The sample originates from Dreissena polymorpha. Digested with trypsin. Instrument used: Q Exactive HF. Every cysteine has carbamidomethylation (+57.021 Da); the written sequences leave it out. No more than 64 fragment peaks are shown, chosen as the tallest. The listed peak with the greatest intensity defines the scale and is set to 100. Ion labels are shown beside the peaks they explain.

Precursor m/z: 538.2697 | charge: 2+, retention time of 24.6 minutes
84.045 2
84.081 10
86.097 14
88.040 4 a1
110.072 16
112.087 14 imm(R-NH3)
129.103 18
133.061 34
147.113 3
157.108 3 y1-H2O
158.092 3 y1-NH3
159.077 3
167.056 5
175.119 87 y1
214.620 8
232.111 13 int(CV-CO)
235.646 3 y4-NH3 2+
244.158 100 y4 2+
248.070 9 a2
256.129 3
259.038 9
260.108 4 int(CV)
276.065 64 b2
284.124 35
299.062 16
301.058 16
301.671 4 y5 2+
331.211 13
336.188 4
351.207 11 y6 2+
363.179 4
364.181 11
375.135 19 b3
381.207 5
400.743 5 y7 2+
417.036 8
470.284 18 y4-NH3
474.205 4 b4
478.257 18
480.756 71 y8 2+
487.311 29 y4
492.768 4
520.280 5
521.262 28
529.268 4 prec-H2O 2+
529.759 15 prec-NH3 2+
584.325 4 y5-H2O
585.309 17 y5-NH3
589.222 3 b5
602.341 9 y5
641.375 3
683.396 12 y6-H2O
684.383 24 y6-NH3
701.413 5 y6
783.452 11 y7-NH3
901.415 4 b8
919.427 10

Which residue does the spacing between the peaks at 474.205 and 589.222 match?
Observed 115.017, residue mass 115.027, matched to aspartate (D).

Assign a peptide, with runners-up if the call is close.
DCVVDGVRR - 99%

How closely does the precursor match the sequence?
Calculated m/z 538.2693 implies an error of +0.8 ppm.

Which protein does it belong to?
Uncharacterized protein (DPMN_031324, A0A9D4RH80), residues 860 to 868.

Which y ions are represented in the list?
y1, y4, y5, y6, y7 and y8.

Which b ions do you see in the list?
b2, b3, b4, b5 and b8.